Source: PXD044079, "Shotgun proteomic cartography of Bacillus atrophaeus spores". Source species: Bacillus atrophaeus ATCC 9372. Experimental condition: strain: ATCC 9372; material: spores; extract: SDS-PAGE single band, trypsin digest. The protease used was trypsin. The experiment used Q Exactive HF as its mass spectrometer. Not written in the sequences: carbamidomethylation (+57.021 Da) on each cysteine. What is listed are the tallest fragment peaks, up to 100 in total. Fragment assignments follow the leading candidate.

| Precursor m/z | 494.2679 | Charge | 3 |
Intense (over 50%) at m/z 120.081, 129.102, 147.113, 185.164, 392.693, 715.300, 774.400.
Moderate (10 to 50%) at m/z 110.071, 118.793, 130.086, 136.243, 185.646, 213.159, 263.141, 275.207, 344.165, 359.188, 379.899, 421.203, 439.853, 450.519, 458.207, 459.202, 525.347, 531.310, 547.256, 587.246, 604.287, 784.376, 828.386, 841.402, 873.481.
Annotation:
immonium H 110.071
y_1-H2O 129.102
y_1-NH3 130.086
y_1 147.113
y_2 275.207
b_3-H2O 344.165
b_4-H2O 458.207
y_4 525.347
b_9²⁺ 547.256
b_5 587.246
b_6 715.300
b_7 828.386
Possible peptides:
1. M[+15.9949]LTNE[-18.0106]QLQHLKK | about even
2. M[+15.9949]LT[-18.0106]NEQLQHLKK | less likely
The fragments leave the site open.